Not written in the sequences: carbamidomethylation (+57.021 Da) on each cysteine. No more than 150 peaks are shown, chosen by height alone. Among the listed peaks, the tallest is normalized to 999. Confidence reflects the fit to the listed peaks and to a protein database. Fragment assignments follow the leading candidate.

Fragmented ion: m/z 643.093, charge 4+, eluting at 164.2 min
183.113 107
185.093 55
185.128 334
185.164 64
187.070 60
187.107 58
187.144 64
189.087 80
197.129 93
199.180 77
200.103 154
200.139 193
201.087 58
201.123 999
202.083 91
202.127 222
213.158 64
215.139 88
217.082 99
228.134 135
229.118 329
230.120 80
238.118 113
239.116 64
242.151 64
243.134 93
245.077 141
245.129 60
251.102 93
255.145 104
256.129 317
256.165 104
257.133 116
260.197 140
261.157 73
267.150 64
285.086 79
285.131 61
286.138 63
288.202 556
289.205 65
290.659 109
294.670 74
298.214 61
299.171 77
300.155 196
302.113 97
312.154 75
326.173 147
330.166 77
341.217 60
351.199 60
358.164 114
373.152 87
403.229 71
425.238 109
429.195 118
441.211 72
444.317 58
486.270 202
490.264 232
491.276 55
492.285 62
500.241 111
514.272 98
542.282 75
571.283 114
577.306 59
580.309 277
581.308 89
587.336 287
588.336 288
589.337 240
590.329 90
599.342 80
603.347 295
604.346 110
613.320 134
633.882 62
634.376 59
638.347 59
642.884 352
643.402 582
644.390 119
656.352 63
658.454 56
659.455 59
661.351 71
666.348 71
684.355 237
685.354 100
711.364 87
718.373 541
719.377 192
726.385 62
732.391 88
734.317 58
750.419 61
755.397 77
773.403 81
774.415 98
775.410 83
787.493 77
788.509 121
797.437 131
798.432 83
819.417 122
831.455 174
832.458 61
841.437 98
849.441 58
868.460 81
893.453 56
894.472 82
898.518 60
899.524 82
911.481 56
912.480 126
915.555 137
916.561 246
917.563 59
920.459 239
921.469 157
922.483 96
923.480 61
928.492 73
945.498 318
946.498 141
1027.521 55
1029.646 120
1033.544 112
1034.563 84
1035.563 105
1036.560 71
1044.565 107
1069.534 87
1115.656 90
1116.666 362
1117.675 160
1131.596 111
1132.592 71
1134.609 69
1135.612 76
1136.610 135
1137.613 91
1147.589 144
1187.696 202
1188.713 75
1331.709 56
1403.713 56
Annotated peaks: 288.202 [y2] | 718.373 [y6] | 185.128 [b2] | 945.498 [y8] | 603.347 [y5] | 684.355 [b7] | 490.264 [y4] | 300.155 [b3] | 719.377 [y6 iso1] | 831.455 [y7] | 946.498 [y8 iso1] | 613.320 [b6] | 797.437 [b8] | 429.195 [b4] | 1131.596 [y10] | 604.346 [y5 iso1] | 1044.565 [y9] | 256.165 [LAA internal] | 685.354 [b7 iso1] | 514.272 [y9-NH3^2+] | 299.171 [AQV internal] | 1135.612 [y22^2+] | 542.282 [b5] | 403.229 [y3] | 1132.592 [y10 iso1] | 666.348 [b7-H2O] | 289.205 [y2 iso1] | 832.458 [y7 iso1] | 1403.713 [y13]
Candidates:
#1 ALDELAALAAQVSNASVNIDLSDLR | 99%
PTMs: none | Bond coverage: 17 of 24 | Protein: ATP phosphoribosyltransferase regulatory subunit (hisZ, Q1LLK0) | Protein's organism: Cupriavidus metallidurans | Observed mass: 2568.343 Da | Residues whose order the peaks leave open: A1-L2, A9-V12, S13-A15, L24-R25
Probable co-eluting peptide: WDAIIAINLTSAFHTTR (3+), giving 302.113 [b2] | 373.152 [b3] | 920.459 [y8] | 1033.544 [y9] | 1147.589 [y10] | 1331.709 [y12]

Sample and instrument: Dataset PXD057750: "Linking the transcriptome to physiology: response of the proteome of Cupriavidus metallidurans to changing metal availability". Organism of origin: Cupriavidus metallidurans CH34. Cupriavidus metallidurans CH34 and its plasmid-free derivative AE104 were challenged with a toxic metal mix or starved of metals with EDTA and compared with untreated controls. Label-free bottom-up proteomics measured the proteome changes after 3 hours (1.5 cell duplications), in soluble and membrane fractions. Conditions of this sample: medium: Tris-buffered mineral salt medium with sodium gluconate. Cleaved with trypsin. Recorded with HCD fragmentation (instrument: Orbitrap Exploris 480).